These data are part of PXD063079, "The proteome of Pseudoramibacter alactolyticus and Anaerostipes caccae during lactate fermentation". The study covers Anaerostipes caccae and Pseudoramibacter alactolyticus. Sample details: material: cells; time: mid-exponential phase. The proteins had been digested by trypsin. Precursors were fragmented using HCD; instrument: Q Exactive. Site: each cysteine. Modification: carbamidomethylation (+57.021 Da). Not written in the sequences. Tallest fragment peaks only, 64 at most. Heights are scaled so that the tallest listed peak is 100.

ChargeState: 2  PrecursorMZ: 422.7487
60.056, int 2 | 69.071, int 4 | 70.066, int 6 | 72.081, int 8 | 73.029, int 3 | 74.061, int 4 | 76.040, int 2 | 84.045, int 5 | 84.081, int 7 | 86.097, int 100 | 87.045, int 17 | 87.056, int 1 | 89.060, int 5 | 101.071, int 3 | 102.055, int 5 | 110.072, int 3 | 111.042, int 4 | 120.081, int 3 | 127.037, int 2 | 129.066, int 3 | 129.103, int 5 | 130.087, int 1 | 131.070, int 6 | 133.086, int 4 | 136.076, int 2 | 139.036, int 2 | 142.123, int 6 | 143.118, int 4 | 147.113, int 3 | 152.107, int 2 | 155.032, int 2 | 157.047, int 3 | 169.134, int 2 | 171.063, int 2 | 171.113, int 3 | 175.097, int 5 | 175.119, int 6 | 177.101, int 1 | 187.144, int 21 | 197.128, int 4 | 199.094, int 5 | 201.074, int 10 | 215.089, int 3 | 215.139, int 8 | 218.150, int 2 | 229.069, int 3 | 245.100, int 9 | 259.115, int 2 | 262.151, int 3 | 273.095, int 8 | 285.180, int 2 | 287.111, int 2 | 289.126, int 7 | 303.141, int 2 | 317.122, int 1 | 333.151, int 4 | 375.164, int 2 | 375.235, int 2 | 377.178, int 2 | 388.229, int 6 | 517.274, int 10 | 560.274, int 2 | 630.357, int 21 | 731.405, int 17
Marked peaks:
y1 175.119
y3 388.229
y4 517.274
y5 630.357
y6 731.405
b2 215.139
b2-H2O 197.128
a2 187.144
imm(V) 72.081
imm(T) 74.061
imm(E-H2O) 84.045
imm(L/I) 86.097
imm(N) 87.056
imm(E) 102.055
Candidates:
1. ITLENVR: very high
Modified residues: none
Chemical formula: C36H65N11O12
Intensity explained: 54%
Cleavages seen: 5 of 6
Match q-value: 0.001
Taxon: Anaerostipes caccae
Neutral mass: 843.483 Da
Stretches of unproven order: N5-V6